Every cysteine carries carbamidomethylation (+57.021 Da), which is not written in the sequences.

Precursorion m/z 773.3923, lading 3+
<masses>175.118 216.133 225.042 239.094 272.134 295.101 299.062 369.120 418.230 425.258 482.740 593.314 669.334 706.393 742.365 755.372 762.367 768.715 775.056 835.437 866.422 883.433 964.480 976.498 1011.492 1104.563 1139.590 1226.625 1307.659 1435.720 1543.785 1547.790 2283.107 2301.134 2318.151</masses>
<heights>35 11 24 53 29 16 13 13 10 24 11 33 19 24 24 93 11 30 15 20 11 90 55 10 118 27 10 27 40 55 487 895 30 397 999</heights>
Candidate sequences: {"RDHALLEEQSKQQSNEHLR": "confident, 99%"}
Modifications: none; Backbone bonds with an ion: 12 of 18; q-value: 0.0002; From protein: Alpha-actinin-4 (ACTN4, O43707); Organism: Homo sapiens; Residues whose order the peaks leave open: R1-D2, H3-L5, S14-E16, H17-L18
Explained peaks: 2318.151 parent, 1011.492 y8, 755.372 y6, 883.433 y7, 1435.720 b12, 964.480 b8, 1307.659 b11, 175.118 y1, 593.314 b5, 272.134 b2, 1226.625 y10, 706.393 b6, 425.258 y3, 742.365 y12²⁺, 835.437 b7, 669.334 y11-NH3²⁺, 482.740 b8²⁺, 866.422 y7-NH3, 418.230 b7²⁺, 1139.590 y9

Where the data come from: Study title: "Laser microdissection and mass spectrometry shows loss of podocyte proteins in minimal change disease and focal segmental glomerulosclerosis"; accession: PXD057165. Species of origin: Homo sapiens. Conditions of this sample: material: kidney glomeruli (laser-microdissected, FFPE biopsy); clinical group: minimal change disease. Cleavage enzyme: trypsin. Instrument: Q Exactive.